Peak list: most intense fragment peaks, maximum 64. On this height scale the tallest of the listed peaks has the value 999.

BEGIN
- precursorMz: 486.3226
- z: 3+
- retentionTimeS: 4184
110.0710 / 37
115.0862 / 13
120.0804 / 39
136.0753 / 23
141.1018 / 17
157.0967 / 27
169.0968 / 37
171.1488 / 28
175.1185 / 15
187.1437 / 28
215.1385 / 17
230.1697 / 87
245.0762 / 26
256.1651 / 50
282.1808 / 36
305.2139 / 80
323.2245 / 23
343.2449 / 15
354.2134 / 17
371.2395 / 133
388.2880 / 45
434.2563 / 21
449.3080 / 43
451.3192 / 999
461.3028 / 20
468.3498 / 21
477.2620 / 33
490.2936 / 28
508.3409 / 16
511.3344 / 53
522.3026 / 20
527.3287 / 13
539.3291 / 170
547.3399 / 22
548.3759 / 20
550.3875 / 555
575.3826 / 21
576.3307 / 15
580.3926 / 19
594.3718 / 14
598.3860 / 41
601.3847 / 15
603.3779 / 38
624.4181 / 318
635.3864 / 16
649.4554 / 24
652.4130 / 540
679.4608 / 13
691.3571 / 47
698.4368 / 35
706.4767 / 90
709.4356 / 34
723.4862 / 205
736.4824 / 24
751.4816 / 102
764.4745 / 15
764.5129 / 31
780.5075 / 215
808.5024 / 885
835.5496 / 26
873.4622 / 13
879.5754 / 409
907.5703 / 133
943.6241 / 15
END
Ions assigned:
- 451.32: y1
- 550.39: y2
- 649.46: y3
- 706.48: y4
- 215.14: b2
- 371.24: b3
- 539.33: b5
- 652.41: b6
- 751.48: b7
- 808.50: b8
- 907.57: b9
- 354.21: b3-NH3
- 522.30: b5-NH3
- 635.39: b6-NH3
- 187.14: a2
- 343.24: a3
- 511.33: a5
- 624.42: a6
- 723.49: a7
- 780.51: a8
- 879.58: a9
- 141.10: internal-PA-CO
- 157.10: internal-VG
- 169.10: internal-PA
- 256.17: internal-VGV
- 282.18: internal-PAL
- 305.21: intact tag
Match: TLRPALVGVVK[+304.2071]
Confidence: 99%
Theoretical neutral mass: 1455.9462 Da | Bonds covered: 8 of 10 | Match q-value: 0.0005 | Protein match: GrpE protein homolog 1, mitochondrial (Grpel1, Q99LP6) | Position in protein: 205-215 | Observed mass: 1455.946 Da | Order taken from the database: T1-L2, P4-A5

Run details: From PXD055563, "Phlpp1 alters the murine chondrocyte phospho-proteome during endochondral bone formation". The biological source of the sample is Mus musculus. Conditions of this sample: material: chondrocytes; extract: total protein (unenriched); fraction: 11. The protease here was trypsin. Acquired on Orbitrap Fusion Lumos.